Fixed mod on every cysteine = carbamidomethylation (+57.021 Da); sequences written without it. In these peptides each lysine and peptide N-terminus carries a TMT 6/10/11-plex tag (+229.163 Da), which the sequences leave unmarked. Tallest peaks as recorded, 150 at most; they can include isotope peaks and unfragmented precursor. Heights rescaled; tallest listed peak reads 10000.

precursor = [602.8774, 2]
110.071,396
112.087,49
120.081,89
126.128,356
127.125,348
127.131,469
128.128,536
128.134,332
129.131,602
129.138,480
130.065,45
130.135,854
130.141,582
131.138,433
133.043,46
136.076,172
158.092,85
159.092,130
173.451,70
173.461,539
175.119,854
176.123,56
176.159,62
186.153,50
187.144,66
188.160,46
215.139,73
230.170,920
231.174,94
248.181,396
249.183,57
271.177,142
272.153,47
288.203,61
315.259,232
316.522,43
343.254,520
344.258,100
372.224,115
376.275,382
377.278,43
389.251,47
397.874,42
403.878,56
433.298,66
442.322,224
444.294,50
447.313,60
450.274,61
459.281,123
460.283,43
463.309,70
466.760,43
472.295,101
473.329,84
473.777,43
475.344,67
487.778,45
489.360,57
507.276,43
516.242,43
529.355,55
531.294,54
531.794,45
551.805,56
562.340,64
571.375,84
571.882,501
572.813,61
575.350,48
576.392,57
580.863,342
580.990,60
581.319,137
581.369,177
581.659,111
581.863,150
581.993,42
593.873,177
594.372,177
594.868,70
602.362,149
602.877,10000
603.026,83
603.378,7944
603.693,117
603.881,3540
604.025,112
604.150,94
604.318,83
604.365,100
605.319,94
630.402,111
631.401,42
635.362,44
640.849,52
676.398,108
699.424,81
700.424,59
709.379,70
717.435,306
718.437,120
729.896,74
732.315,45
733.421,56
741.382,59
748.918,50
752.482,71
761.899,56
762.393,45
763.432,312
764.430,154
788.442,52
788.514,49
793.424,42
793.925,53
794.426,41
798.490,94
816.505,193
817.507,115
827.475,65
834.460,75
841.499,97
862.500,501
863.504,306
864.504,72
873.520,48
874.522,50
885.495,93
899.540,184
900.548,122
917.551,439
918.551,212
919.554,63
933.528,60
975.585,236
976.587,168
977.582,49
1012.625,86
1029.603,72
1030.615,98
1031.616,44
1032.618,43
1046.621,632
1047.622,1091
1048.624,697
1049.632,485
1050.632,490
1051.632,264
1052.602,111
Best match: LVSTSVTIR
Estimated confidence: 99%
Mods: only the fixed ones
Intensity explained: 73%
Cleavages seen: 8 of 8
Protein match: Intermembrane lipid transfer protein VPS13C (VPS13C, Q709C8)
Location: 536-544
Matched peaks: y(1) (175.119); y(2) (288.203); y(3) (389.251); y(5) (575.350); y(6) (676.398); y(7) (763.432); y(8) (862.500); b(1) (343.254); b(2) (442.322); b(3) (529.355); b(4) (630.402); b(5) (717.435); b(6) (816.505); b(7) (917.551); y(1)-NH3 (158.092); y(2)-NH3 (271.177); y(3)-NH3 (372.224); b(5)-H2O (699.424); b(6)-H2O (798.490); b(7)-H2O (899.540); b(8)-H2O (1012.625); a(1) (315.259); precursor-H2O^2+ (593.873); precursor^2+ (602.877); Imm-R-NH3 (112.087); whole tag (230.170); reporter ion (126.128); reporter ion (127.125); reporter ion (127.131); reporter ion (128.128); reporter ion (128.134); reporter ion (129.131); reporter ion (129.138); reporter ion (130.135); reporter ion (130.141); reporter ion (131.138); y(1) isotope (176.123); whole tag isotope (231.174); b(1) isotope (344.258); precursor-H2O^2+ isotope (594.372); precursor-H2O^2+ 2nd isotope (594.868); precursor^2+ isotope (603.378); precursor^2+ 2nd isotope (603.881); b(4) isotope (631.401); b(5)-H2O isotope (700.424); b(5) isotope (718.437); y(7) isotope (764.430); b(6) isotope (817.507); y(8) isotope (863.504); y(8) 2nd isotope (864.504); b(7)-H2O isotope (900.548); b(7) isotope (918.551); b(7) 2nd isotope (919.554)

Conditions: The biological material was derived from Homo sapiens. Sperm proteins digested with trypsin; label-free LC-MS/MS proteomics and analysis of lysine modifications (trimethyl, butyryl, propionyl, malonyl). The sample: material: sperm from semen; clinical group: normal. Digestion protease: trypsin. Acquisition details: instrument Orbitrap Fusion, fragmentation HCD.